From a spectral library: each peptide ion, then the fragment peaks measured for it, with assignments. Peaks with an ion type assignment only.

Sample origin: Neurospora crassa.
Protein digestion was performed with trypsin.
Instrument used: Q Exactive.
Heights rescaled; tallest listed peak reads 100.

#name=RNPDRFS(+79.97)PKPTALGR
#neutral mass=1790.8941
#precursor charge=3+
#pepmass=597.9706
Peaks
1. m/z 565.314 intensiteit 100 <parent-H3PO4+++>
2. m/z 428.215 intensiteit 56 <b7-H3PO4++>
3. m/z 175.119 intensiteit 34 <y1+>
4. m/z 614.364 intensiteit 32 <y6+>
5. m/z 120.081 intensiteit 30 <F immonium>
6. m/z 839.513 intensiteit 28 <y8+>
7. m/z 320.170 intensiteit 19 <b5++>
8. m/z 112.087 intensiteit 15 <R-NH3 immonium>
9. m/z 483.232 intensiteit 14 <b4+>
10. m/z 157.109 intensiteit 11 <y1-H2O+>
11. m/z 540.787 intensiteit 11 <b9-H3PO4++>
12. m/z 226.154 intensiteit 9 <int. PK>
13. m/z 769.421 intensiteit 8 <y14-H3PO4++>
14. m/z 271.152 intensiteit 7 <b2+>
15. m/z 158.092 intensiteit 6 <y1-NH3+>
16. m/z 393.706 intensiteit 5 <b6++>
17. m/z 199.109 intensiteit 5 <int. PT>
$$$$
Est. probability: 0.99

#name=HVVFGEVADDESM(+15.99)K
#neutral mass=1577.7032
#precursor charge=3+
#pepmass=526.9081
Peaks
1. m/z 110.072 intensiteit 100 <H immonium>
2. m/z 129.103 intensiteit 96 <y1-H2O+>
3. m/z 669.336 intensiteit 76 <b6+>
4. m/z 237.135 intensiteit 60 <b2+>
5. m/z 209.140 intensiteit 57 <a2+>
6. m/z 120.081 intensiteit 53 <F immonium>
7. m/z 336.203 intensiteit 41 <b3+>
8. m/z 747.316 intensiteit 41 <y7-CH4SO+>
9. m/z 318.192 intensiteit 39 <b3-H2O+>
10. m/z 676.280 intensiteit 36 <y6-CH4SO+>
11. m/z 104.053 intensiteit 33 <M immonium>
12. m/z 147.113 intensiteit 32 <y1+>
13. m/z 102.055 intensiteit 27 <E immonium>
14. m/z 317.181 intensiteit 25 <y3-CH4SO+>
15. m/z 187.072 intensiteit 24 <int. GE>
16. m/z 130.087 intensiteit 20 <y1-NH3+>
17. m/z 561.255 intensiteit 20 <y5-CH4SO+>
18. m/z 381.180 intensiteit 19 <y3+>
19. m/z 641.341 intensiteit 19 <a6+>
20. m/z 540.297 intensiteit 19 <b5+>
21. m/z 230.150 intensiteit 16 <y2-CH4SO+>
22. m/z 294.149 intensiteit 16 <y2+>
23. m/z 740.277 intensiteit 15 <y6+>
24. m/z 811.316 intensiteit 14 <y7+>
25. m/z 483.270 intensiteit 13 <b4+>
26. m/z 446.225 intensiteit 13 <y4-CH4SO+>
27. m/z 768.404 intensiteit 12 <b7+>
$$$$
Est. probability: 0.99